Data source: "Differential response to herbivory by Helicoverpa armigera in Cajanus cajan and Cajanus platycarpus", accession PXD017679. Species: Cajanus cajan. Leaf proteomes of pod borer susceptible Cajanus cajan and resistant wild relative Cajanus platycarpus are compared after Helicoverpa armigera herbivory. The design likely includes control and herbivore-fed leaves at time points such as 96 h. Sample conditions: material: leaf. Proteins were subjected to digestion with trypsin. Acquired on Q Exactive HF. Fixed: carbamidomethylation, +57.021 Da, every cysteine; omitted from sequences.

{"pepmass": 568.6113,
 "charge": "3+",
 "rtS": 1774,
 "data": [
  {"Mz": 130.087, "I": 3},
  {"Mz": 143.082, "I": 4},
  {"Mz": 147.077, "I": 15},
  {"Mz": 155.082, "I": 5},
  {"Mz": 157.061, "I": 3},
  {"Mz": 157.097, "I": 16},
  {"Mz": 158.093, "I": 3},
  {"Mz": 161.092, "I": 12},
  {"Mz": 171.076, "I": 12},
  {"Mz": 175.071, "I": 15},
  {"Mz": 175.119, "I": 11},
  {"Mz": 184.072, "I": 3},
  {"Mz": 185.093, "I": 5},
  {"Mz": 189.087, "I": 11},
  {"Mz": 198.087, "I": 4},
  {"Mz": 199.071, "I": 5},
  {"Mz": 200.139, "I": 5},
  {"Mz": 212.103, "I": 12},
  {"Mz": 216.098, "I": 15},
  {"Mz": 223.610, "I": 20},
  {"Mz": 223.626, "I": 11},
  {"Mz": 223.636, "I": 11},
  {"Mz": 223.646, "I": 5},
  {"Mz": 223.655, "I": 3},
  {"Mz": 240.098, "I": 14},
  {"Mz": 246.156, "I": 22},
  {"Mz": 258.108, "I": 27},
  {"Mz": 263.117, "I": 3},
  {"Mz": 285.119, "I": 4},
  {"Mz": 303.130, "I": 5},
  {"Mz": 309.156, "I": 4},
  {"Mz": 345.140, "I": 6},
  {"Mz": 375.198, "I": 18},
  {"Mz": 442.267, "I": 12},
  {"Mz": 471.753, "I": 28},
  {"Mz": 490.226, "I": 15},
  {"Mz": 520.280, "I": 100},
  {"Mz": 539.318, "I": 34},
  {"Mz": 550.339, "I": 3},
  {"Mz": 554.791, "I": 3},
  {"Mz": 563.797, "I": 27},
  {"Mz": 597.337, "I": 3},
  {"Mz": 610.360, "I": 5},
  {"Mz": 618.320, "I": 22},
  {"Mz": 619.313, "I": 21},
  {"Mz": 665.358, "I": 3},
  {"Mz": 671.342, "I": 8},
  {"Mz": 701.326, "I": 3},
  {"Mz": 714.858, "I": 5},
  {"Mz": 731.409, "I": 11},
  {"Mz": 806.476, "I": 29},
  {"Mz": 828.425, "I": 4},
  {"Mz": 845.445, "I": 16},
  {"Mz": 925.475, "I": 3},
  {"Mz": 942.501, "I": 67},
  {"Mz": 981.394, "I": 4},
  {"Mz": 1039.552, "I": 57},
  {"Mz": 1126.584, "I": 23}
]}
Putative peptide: SSTSSQSPPNIKDEAR - very strong
PTMs: none
Monoisotopic mass: 1702.8122 Da
Precursor mass error: -0.1 ppm
Share of listed intensity explained: 78%
Bonds covered: 13 of 15
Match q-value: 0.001
Taxon: Cajanus cajan
Neutral mass: 1702.812 Da
What each peak is: y9++ at 520.280, y8+ at 942.501, y9+ at 1039.552, y8++ at 471.753, b3-H2O+ at 258.108, y10++ at 563.797, y10+ at 1126.584, y5+ at 618.320, y2+ at 246.156, y11-NH3++ at 619.313, y3+ at 375.198, y7+ at 845.445, int(SP-CO) at 157.097, int(SQ) at 216.098, a2+ at 147.077, y4+ at 490.226, b2+ at 175.071, int(ST-H2O) at 171.076, int(PN) at 212.103, int(ST-CO) at 161.092, int(ST) at 189.087, y1+ at 175.119, y6+ at 731.409, y12++ at 671.342, b4-H2O+ at 345.140, y13++ at 714.858, int(SP) at 185.093, int(SSQ) at 303.130, int(SQ-H2O) at 198.087, int(PPN) at 309.156, y7-NH3+ at 828.425, int(SSQ-H2O) at 285.119, y8-NH3+ at 925.475, int(PPNIKD) at 665.358, y10-H2O++ at 554.791, y1-NH3+ at 158.093, b2-H2O+ at 157.061, int(PPNIK) at 550.339